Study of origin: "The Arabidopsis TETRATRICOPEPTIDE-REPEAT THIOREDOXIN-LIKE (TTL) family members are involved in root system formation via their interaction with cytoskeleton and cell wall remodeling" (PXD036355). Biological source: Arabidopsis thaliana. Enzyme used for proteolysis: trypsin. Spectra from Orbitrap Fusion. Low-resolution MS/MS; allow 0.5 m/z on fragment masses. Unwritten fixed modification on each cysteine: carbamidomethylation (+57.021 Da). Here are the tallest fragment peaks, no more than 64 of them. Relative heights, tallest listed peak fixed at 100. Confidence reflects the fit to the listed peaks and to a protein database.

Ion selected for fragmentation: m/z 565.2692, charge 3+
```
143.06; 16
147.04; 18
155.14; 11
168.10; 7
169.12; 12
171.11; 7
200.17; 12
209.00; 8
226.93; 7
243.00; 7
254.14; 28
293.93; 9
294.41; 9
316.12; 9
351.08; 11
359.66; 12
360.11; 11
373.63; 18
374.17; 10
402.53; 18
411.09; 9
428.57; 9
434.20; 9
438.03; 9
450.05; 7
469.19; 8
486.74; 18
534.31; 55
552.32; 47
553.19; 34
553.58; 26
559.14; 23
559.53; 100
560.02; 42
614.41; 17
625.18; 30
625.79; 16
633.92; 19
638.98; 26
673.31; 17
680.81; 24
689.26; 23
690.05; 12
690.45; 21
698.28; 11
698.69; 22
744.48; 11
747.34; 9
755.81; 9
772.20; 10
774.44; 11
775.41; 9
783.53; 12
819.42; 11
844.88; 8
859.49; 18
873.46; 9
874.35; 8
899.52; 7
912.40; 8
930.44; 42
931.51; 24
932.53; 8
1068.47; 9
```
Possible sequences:
1. QGIEQAHGTGYGGSGFK	0.99
Intensity explained: 38% | Observed mass: 1692.786 Da | Order not fixed by the main ion series: G2-I3, Q5-A6, G10-Y11, G12-S14, G15-F16
Peak annotations: 147.04 = y1, 351.08 = y3, 552.32 = y6, 772.20 = y8, 873.46 = y9, 930.44 = y10, 534.31 = y11++, 633.92 = y13++, 698.69 = y14++, 783.53 = y16++, 168.10 = b2-H2O, 169.12 = b2-NH3, 747.34 = b7-NH3, 411.09 = b8++ or b4-NH3, 774.44 = b16++ or y16-H2O++, 559.53 = precursor-H2O+++, 931.51 = y10 M+1